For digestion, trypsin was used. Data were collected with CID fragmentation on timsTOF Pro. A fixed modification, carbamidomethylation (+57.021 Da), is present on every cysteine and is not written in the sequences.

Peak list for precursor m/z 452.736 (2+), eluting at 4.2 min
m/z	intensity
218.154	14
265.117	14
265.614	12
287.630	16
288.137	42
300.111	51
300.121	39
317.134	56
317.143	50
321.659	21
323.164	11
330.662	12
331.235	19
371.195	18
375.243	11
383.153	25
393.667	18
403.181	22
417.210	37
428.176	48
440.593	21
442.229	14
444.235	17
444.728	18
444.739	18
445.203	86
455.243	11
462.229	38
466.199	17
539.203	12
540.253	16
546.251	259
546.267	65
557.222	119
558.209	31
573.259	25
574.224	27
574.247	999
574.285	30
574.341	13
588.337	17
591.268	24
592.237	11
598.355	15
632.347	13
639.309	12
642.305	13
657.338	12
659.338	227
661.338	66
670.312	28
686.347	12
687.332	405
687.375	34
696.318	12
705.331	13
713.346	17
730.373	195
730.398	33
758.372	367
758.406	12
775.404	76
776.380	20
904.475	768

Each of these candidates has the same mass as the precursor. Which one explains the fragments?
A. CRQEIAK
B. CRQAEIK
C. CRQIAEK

Option: A; peptide: CRQEIAK.

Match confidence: confident
Peak identities: {"218.154": "y2", "287.630": "b4++", "317.143": "b2", "331.235": "y3", "371.195": "internal QEI", "417.210": "a3", "428.176": "b3-NH3", "445.203": "b3", "546.251": "a4", "557.222": "b4-NH3", "574.247": "b4", "588.337": "y5", "659.338": "a5", "670.312": "b5-NH3", "687.332": "b5", "730.373": "a6", "758.372": "b6", "904.475": "parent"}